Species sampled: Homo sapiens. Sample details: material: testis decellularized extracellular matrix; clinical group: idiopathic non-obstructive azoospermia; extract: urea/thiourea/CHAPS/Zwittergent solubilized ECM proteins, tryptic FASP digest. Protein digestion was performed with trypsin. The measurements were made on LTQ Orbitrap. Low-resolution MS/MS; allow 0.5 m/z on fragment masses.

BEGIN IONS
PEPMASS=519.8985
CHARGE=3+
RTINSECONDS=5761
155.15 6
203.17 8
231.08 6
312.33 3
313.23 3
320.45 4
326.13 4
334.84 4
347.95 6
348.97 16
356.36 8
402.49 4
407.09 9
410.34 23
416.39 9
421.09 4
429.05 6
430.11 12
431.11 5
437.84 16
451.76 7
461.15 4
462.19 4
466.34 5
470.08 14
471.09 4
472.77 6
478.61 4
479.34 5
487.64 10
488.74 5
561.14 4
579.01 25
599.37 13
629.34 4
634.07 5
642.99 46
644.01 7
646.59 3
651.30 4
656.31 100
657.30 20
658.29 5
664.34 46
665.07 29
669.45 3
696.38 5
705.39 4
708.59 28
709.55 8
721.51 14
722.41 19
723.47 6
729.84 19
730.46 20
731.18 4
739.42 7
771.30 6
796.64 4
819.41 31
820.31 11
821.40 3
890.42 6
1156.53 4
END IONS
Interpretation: VMK(+43.01)HEAYGEC(+57.02)YK, probability 85% / something else, probability 15%
PTMs: carbamylation on K3 and carbamidomethylation on C10; Elemental formula: C67H100N18O21S2; Theoretical neutral mass: 1556.6752 Da; Matched intensity: 51%; Bond coverage: 8 of 11; From protein: Collagen alpha-2(VI) chain (COL6A2, P12110); Residues: 237-248; Observed mass: 1556.674 Da
Annotated peaks:
656.31 y_5
664.34 y_10++
819.41 y_6
579.01 y_9++
410.34 y_6++
657.30 y_5 isotope
729.84 y_11++
722.41 b_6-NH3
470.08 y_3
599.37 y_4
820.31 y_6 isotope
203.17 a_2
739.42 b_6
451.76 b_7++
723.47 b_6-NH3 isotope
231.08 b_2
890.42 y_7
334.84 b_5++
471.09 y_3 isotope
1156.53 y_9
651.30 b_5-NH3